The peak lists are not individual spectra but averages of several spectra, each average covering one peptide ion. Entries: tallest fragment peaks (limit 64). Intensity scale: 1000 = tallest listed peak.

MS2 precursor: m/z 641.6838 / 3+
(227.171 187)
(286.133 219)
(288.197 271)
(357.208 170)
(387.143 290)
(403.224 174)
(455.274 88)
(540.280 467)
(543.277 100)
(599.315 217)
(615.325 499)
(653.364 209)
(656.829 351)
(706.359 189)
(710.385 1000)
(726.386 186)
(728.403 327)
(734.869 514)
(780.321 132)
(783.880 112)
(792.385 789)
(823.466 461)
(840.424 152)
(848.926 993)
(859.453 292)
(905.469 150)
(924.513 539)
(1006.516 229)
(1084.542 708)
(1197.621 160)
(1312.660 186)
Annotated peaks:
288.197 y2
403.224 y3
540.280 y4
653.364 y5
710.385 y6
823.466 y7
924.513 y8
1084.542 y9
1197.621 y10
599.315 y10^2+
1312.660 y11
656.829 y11^2+
706.359 y12^2+
734.869 y13^2+
792.385 y14^2+
848.926 y15^2+
905.469 y16^2+
227.171 b2
726.386 b7
286.133 int. IDG
387.143 int. DGVD
Candidate: IIIDGVDIC[Carbamidomethyl]TLGLHDLR
Posterior probability: 99%
Elemental formula: C84H143N23O26S
Matched intensity: 80%

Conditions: The biological material was derived from Zea mays. Precursors were fragmented using CID.